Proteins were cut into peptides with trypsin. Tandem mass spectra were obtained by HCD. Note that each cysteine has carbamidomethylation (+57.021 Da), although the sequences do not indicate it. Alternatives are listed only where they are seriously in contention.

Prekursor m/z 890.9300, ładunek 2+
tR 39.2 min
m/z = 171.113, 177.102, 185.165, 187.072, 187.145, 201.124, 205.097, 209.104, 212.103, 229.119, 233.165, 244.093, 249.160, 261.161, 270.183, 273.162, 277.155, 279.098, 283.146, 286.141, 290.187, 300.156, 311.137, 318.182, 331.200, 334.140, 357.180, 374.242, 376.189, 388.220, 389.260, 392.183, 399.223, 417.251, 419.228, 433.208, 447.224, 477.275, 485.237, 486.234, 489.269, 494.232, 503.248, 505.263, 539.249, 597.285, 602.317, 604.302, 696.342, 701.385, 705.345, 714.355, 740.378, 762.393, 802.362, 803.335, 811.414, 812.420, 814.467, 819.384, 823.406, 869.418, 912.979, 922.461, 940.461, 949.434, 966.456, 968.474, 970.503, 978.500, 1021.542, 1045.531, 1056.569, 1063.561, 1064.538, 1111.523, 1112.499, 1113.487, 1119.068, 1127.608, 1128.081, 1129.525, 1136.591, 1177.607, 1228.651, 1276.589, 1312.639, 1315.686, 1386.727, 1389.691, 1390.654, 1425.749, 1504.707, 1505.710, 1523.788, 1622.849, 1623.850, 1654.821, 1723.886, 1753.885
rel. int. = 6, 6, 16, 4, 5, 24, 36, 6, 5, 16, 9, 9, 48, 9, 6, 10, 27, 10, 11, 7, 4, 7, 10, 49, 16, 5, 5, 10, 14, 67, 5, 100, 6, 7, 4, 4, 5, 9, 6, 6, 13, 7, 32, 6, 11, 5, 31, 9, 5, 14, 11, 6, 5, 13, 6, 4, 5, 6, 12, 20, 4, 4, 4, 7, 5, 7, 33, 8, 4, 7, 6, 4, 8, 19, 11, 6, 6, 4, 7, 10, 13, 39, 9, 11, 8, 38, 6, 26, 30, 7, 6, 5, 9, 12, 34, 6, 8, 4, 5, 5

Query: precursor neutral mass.
Taking the proton mass 1.00728 off the m/z and then multiplying by 2 gives 1779.845 Da.

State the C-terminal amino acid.
Residue: lysine (K).

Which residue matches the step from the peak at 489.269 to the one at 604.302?
It works out to 115.033, which fits aspartate (D) (residue mass 115.027).

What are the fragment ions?
y3 at 374.24, y4 at 489.27, y5 at 604.30, y6 at 705.35, y7 at 819.38, y8 at 966.46, y9 at 1129.53, y10 at 1276.59, y11 at 1389.69, y12 at 1504.71, b2 at 277.16, b3 at 392.18, b4 at 505.26, y7-NH3 at 802.36, y8-NH3 at 949.43, y9-H2O at 1111.52, y9-NH3 at 1112.50, a2 at 249.16, a4 at 477.28, int DIF at 376.19, int YDIF at 539.25, y12 M+1 at 1505.71

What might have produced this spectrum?
LYDIFYFNTDDNLK
Estimated confidence: very high
Probable co-eluting peptide: FGIVEGLMTTVHASTANQLVVDGPSK, 3+, precursor 891.13. Ions: b2 at 205.10, b3 at 318.18, y3 at 331.20, y4 at 388.22, b4 at 417.25, y5 at 503.25, y6 at 602.32, y7 at 701.39, y8 at 814.47, y10 at 1056.57, y11 at 1127.61, y12 at 1228.65, y13 at 1315.69, y14 at 1386.73, y15 at 1523.79, y16 at 1622.85